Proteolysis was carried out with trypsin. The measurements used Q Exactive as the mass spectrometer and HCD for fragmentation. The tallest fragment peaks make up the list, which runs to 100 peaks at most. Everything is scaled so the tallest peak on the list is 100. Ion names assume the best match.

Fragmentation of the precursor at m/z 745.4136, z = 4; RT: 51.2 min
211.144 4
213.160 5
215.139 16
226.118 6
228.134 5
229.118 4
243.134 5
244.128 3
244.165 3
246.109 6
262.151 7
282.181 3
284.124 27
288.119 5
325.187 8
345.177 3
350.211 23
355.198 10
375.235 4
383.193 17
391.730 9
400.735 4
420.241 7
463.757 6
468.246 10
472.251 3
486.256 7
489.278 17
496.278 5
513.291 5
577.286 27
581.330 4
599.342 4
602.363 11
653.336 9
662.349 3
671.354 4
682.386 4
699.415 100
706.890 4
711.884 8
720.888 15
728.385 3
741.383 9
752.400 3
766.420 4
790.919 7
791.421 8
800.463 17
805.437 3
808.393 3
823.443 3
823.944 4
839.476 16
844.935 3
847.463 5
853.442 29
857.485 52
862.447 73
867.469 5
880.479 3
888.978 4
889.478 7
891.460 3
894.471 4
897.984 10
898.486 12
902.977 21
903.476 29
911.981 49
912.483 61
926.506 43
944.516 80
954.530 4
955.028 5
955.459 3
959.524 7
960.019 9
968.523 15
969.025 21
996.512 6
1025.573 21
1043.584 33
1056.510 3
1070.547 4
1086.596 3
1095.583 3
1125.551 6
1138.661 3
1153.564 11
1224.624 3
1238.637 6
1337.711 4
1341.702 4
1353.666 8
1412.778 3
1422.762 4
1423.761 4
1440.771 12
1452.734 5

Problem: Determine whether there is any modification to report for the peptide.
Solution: Yes. To be listed: deamidation on Q1.

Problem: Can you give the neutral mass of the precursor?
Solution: Take the m/z, subtract 1.00728, multiply what remains by 4, and you get 2977.625 Da.

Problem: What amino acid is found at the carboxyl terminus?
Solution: R, arginine.

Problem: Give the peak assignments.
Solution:
262.151  y(2) +SR
375.235  y(3) +I
489.278  y(4) +N
602.363  y(5) +I
699.415  y(6) +P
350.211  y(6)++
800.463  y(7) +T
400.735  y(7)++
857.485  y(8) +G
944.516  y(9) +S
1043.584  y(10) +V
954.530  y(18)++
243.134  b(2) +Q[+0.9840]I
486.256  b(4) +KD
599.342  b(5) +L
728.385  b(6) +E
1341.702  b(11)
671.354  b(11)++
1440.771  b(12) +V
720.888  b(12)++
862.447  b(15)++ +PAD
911.981  b(16)++ +V
968.523  b(17)++ +I
472.251  y(4)-NH3
682.386  y(6)-NH3
391.730  y(7)-H2O++
839.476  y(8)-H2O
420.241  y(8)-H2O++
926.506  y(9)-H2O
463.757  y(9)-H2O++
1025.573  y(10)-H2O
513.291  y(10)-H2O++
1138.661  y(11)-H2O
468.246  b(4)-H2O
581.330  b(5)-H2O
662.349  b(11)-H2O++
1422.762  b(12)-H2O
711.884  b(12)-H2O++
853.442  b(15)-H2O++
902.977  b(16)-H2O++
903.476  b(16)-NH3++
959.524  b(17)-H2O++
960.019  b(17)-NH3++
215.139  a(2)
1412.778  a(12)
211.144  int PI
213.160  int VI
228.134  int LN
229.118  int DL
244.128  int KD
246.109  int SGT
284.124  int PAD
325.187  int PIN
345.177  int VSGT
383.193  int VPAD
496.278  int PADVI
912.483  b(16)++ 13C
955.028  y(18)++ 13C
969.025  b(17)++ 13C
1423.761  b(12)-H2O 13C

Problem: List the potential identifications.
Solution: Q[+0.9840]IKDLEETLNRVPADVIVSGTPINISR
P(correct): 98%

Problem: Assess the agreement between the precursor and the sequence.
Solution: Taking 745.4094 as the calculated m/z, the error equals +5.7 ppm.

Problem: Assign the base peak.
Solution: Ion: y(6). m/z: 699.415. Corresponds to the last 6 residues (PINISR), charge 1+.

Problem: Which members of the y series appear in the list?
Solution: y2, y3, y4, y5, y6, y7, y8, y9, y10 and y18.

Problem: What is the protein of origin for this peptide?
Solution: CobW/HypB/UreG nucleotide-binding domain-containing protein (COPRO5265_1089, B5Y9F3, Coprothermobacter proteolyticus), residues 379 to 405.